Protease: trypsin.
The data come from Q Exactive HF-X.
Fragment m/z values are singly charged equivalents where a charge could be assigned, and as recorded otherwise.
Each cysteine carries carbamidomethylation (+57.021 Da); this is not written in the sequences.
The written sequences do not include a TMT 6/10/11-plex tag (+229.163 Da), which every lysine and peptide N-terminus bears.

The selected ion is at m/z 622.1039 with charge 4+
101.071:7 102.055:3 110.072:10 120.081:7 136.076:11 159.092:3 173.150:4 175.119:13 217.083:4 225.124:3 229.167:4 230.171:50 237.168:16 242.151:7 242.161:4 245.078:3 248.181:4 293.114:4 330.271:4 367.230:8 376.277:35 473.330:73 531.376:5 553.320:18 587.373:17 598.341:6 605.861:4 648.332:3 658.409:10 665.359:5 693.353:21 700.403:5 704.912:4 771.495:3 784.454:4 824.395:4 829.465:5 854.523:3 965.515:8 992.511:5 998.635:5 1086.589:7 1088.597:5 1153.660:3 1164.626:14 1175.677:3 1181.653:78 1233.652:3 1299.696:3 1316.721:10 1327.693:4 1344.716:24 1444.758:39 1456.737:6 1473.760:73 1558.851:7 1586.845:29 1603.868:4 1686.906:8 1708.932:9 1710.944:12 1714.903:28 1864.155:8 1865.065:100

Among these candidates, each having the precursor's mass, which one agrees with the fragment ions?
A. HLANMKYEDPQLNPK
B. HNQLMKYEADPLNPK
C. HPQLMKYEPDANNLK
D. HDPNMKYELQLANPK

It is D, HDPNMKYELQLANPK.

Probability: 0.99
Identified fragments: 101.071 [imm Q] | 102.055 [imm E] | 110.072 [imm H] | 136.076 [imm Y] | 230.171 [cleaved tag] | 237.168 [y(2)++] | 242.151 [internal LQ] | 293.114 [internal YE] | 367.230 [b(1)] | 376.277 [y(1)] | 473.330 [y(2)] | 587.373 [y(3)] | 658.409 [y(4)] | 665.359 [a(4)] | 693.353 [b(4)] | 700.403 [internal PNMK] | 771.495 [y(5)] | 824.395 [b(5)] | 992.511 [internal PNMKYE] | 1153.660 [a(6)] | 1164.626 [b(6)-NH3] | 1181.653 [b(6)] | 1316.721 [a(7)] | 1327.693 [b(7)-NH3] | 1344.716 [b(7)] | 1456.737 [b(8)-NH3] | 1473.760 [b(8)] | 1558.851 [a(9)] | 1586.845 [b(9)] | 1686.906 [a(10)] | 1714.903 [b(10)]